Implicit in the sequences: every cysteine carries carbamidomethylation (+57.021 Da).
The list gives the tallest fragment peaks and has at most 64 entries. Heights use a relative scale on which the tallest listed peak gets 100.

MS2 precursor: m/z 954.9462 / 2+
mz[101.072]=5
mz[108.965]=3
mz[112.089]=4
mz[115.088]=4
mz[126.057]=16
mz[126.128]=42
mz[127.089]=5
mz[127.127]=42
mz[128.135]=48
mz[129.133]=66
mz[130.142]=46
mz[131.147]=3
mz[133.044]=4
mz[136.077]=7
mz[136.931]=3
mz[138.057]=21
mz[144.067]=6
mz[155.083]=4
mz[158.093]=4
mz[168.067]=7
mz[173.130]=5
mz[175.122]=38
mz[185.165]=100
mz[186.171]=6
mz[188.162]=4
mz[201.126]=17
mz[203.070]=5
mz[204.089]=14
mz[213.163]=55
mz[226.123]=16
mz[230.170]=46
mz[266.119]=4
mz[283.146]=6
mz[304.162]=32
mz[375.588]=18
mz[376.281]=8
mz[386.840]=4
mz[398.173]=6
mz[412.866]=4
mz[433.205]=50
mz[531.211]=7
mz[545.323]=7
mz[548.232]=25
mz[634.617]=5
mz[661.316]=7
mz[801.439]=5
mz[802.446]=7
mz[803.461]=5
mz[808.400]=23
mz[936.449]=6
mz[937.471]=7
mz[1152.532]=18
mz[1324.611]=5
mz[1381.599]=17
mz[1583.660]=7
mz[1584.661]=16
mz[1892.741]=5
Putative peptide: LVISDGGDSEQFLDEER
Est. probability: 50%
Runners-up: LVISDGGDSEQFIDEER (confidence 50%)
Precursor neutral mass: 1907.878 Da
Peaks accounted for for the leading candidate: a2 (185.17) | b2 (213.16) | y3 (433.21) | y1 (175.12) | y2 (304.16) | y4 (548.23) | y6 (808.40) | y9 (1152.53) | y12 (1381.60) | internal IS (201.13) | y14 (1583.66) | y4-NH3 (531.21) | y5 (661.32) | a2 isotope (186.17) | y7 (936.45) | immonium Q (101.07) | internal SD (203.07) | internal IS-CO (173.13) | y1-NH3 (158.09) | immonium R-NH3 (112.09)

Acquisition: The origin of the sample is Homo sapiens. Sample details: material: induced sputum supernatant. Note that fragmentation was by HCD.